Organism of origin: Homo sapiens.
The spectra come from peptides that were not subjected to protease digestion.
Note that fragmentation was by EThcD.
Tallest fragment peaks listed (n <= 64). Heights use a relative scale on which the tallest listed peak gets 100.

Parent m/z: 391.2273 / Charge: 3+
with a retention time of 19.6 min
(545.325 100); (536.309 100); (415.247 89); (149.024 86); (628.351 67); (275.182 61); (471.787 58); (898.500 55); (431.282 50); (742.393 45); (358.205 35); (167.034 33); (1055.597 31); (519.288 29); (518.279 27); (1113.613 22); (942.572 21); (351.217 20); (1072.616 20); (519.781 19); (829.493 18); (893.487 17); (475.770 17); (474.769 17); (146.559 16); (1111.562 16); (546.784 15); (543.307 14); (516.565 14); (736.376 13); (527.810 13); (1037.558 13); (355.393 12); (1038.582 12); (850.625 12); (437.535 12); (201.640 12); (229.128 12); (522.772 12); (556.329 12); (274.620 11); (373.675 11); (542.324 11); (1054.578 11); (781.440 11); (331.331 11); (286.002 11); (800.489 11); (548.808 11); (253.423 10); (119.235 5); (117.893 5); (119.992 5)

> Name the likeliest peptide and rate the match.
TRRNRQLEV - very high, 99%

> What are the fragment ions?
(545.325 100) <c4>; (536.309 100) <c8++>; (415.247 89) <c6++>; (149.024 86) <?>; (628.351 67) <z5>; (275.182 61) <c2>; (471.787 58) <c7++>; (898.500 55) <z7>; (431.282 50) <c3>; (742.393 45) <z6>; (358.205 35) <?>; (167.034 33) <?>; (1055.597 31) <?>; (519.288 29) <b8-NH3++>; (518.279 27) <?>; (1113.613 22) <?>; (942.572 21) <c7>; (351.217 20) <c5++>; (1072.616 20) <?>; (519.781 19) <?>; (829.493 18) <c6>; (893.487 17) <?>; (475.770 17) <?>; (474.769 17) <?>; (146.559 16) <?>; (1111.562 16) <?>; (546.784 15) <?>; (543.307 14) <?>; (516.565 14) <?>; (736.376 13) <?>; (527.810 13) <z8++>; (1037.558 13) <b8-NH3>; (355.393 12) <?>; (1038.582 12) <?>; (850.625 12) <?>; (437.535 12) <?>; (201.640 12) <?>; (229.128 12) <?>; (522.772 12) <?>; (556.329 12) <?>; (274.620 11) <?>; (373.675 11) <?>; (542.324 11) <?>; (1054.578 11) <b8>; (781.440 11) <?>; (331.331 11) <?>; (286.002 11) <?>; (800.489 11) <?>; (548.808 11) <?>; (253.423 10) <?>; (119.235 5) <?>; (117.893 5) <?>; (119.992 5) <?>

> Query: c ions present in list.
c2, c3, c4, c5, c6, c7 and c8.

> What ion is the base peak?
m/z 545.325 is labelled c4, which refers to the first 4 residues (TRRN), charge 1+.